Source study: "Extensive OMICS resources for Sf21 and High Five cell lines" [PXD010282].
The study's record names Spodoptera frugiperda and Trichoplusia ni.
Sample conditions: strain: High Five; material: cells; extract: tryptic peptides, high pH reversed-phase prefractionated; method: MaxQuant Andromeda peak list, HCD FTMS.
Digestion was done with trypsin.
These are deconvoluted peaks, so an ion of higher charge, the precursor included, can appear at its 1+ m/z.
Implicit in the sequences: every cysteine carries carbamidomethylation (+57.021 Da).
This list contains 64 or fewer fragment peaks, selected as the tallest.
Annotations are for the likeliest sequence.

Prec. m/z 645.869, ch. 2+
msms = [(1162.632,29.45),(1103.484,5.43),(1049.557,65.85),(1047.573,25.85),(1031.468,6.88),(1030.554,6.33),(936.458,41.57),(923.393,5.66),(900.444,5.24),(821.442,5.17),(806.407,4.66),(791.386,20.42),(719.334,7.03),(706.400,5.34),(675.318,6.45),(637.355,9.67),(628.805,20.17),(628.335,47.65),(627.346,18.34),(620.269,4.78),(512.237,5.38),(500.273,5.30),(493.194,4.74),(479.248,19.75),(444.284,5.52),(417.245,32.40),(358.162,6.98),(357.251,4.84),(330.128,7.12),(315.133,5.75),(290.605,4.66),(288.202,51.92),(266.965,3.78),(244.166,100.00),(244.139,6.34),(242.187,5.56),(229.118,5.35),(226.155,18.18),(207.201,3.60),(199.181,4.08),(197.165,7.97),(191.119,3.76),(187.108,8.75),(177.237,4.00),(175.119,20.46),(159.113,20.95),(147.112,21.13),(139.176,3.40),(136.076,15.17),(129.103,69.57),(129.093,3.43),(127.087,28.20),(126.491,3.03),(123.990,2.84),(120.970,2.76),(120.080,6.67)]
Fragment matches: 147.112: y1, 244.166: y2, 357.251: y3, 444.284: y4, 706.400: y6, 821.442: y7, 936.458: y8, 1049.557: y9, 1162.632: y10, 242.187: b2, 1047.573: b9, 129.103: y1-H2O, 226.155: y2-H2O, 1030.554: b9-NH3, 637.355: prec-NH3++, 330.128: int(DN[Deamidated]V), 493.194: int(DN[Deamidated]VY), 136.076: imm. Y
Putative peptide: KLIDN[Deamidated]VYSLPK - probable, 95%
Chemical formula: C60H99N13O18 | Share of listed intensity explained: 51% | Backbone bonds with an ion: 9 of 10 | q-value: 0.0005 | Taxon: Trichoplusia ni